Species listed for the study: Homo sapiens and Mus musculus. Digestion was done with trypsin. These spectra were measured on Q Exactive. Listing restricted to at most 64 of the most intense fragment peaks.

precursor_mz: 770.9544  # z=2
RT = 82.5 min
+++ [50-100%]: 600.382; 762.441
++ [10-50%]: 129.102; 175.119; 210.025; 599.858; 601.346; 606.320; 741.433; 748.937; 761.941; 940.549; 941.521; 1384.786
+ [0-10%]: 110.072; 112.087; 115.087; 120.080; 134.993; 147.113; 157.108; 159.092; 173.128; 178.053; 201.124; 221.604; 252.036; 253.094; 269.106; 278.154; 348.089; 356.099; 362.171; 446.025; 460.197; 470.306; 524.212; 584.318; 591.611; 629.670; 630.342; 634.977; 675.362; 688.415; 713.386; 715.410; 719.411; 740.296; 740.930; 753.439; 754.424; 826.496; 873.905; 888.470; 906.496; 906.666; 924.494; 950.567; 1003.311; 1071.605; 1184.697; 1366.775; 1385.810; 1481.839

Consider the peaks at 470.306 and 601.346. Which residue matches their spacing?
Observed 131.040, residue mass 131.040, matched to methionine (M).

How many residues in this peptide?
A total of 13 residues.

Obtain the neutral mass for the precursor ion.
A neutral mass of 1539.894 Da follows from (m/z − 1.00728) × 2.

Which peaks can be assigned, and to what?
ion	m/z
immonium R-NH3	112.087
y1-H2O	157.108
int VT-CO	173.128
y1	175.119
int VT	201.124
b4	470.306
b5-NH3	584.318
y5	600.382
b5	601.346
y6	715.410
p-H2O++	761.941
p-NH3++	762.441
b7	826.496
b8-NH3	924.494
y8	940.549
b8	941.521
y9	1071.605
y10	1184.697
b12	1366.775
y12	1384.786

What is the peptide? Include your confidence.
RVTIMPKDIQLAR (confidence 99%)

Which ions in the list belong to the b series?
b4, b5, b7, b8 and b12.

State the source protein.
Histone H3.3 (H3-3A, P84243, Homo sapiens), residues 117 to 129; the same sequence is also encoded elsewhere (other genes: 10).